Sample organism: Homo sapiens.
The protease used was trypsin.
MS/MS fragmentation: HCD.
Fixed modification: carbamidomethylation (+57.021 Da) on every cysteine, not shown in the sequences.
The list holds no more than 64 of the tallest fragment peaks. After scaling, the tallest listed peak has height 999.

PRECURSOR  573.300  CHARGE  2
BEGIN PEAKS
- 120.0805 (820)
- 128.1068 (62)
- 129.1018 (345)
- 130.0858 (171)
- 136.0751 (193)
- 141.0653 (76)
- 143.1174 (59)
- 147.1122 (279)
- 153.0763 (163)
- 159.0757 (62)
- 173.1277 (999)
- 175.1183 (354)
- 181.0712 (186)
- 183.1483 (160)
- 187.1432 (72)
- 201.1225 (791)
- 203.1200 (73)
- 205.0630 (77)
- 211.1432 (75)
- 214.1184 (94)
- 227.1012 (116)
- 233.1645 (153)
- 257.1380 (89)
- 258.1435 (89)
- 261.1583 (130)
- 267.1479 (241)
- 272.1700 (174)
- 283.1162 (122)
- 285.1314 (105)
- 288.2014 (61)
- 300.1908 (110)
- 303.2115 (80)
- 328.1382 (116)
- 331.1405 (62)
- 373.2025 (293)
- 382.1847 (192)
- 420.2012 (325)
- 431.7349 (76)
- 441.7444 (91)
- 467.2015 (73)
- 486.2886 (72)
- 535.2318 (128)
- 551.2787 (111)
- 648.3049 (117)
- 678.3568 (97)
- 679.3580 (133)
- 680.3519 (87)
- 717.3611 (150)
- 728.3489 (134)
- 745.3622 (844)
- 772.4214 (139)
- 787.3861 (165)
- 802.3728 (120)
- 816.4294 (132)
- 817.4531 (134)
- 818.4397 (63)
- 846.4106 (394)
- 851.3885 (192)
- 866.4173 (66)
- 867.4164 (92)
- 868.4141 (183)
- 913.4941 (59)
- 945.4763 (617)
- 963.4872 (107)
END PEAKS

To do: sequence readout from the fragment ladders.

The neutral mass is 1144.585 Da for the 2+ precursor at m/z 573.300.

The y ions, taken from the C-terminus, build up from water plus a proton (19.018):
y1 175.1183: +156.1005 = R
y3 420.2012: +245.0829 = perhaps M + N (order unknown)
y4 535.2318: +115.0306 = D
y5 648.3049: +113.0731 = L/I
y6 745.3622: +97.0573 = P
y7 846.4106: +101.0484 = T
y8 945.4763: +99.0657 = V
The whole peptide (MH+) lies 200.12 above the last y ion, matching perhaps L/I + S, or T + V (order unknown)

The b series goes from the N-terminus, and its starting value is a proton (1.007):
b2 201.1225: +200.1152 = perhaps L/I + S, or T + V (order unknown)
b3 300.1908: +99.0683 = V

These steps get as far as {200.1152}VTPLD{245.0829}R, leaving the gaps open. Any L could be I.

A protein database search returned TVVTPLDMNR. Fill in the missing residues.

Gap 200.1152 -> TV (200.116)
Gap 245.0829 -> MN (245.083)
Calculated mass 1144.591 Da; observed 1144.585 Da.

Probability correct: 99%
What each peak is:
a2: 173.1277
y1: 175.1183
b2: 201.1225
b3: 300.1908
y3: 420.2012
y4: 535.2318
y5: 648.3049
y6: 745.3622
y7: 846.4106
y8: 945.4763